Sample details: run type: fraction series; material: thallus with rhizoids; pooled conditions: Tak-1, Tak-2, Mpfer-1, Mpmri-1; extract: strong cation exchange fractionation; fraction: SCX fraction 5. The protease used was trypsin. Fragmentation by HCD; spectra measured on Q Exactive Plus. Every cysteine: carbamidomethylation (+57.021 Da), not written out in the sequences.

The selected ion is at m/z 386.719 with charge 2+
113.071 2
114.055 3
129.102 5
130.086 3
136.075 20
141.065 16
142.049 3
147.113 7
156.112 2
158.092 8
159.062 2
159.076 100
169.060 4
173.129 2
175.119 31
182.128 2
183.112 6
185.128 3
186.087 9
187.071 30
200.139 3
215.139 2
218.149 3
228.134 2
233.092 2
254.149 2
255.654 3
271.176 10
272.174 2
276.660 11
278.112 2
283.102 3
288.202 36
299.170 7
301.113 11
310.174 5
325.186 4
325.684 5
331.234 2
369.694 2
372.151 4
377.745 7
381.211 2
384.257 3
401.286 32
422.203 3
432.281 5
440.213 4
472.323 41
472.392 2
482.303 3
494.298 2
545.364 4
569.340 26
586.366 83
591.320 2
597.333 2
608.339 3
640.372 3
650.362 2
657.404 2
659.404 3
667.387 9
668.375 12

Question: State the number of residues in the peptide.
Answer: The peptide is 7 residues long.

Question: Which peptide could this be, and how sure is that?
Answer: DANALLR
Match confidence: 99%
Alternatives: none

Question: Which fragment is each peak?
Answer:
y1-NH3: 158.092
a2: 159.076
b2-H2O: 169.060
y1: 175.119
int. AL: 185.128
int. AN: 186.087
b2: 187.071
y2-NH3: 271.176
b3-H2O: 283.102
y2: 288.202
int. NAL: 299.170
b3: 301.113
b4: 372.151
y3-NH3: 384.257
y3: 401.286
y4: 472.323
y5-NH3: 569.340
y5: 586.366
y6-NH3: 640.372
y6: 657.404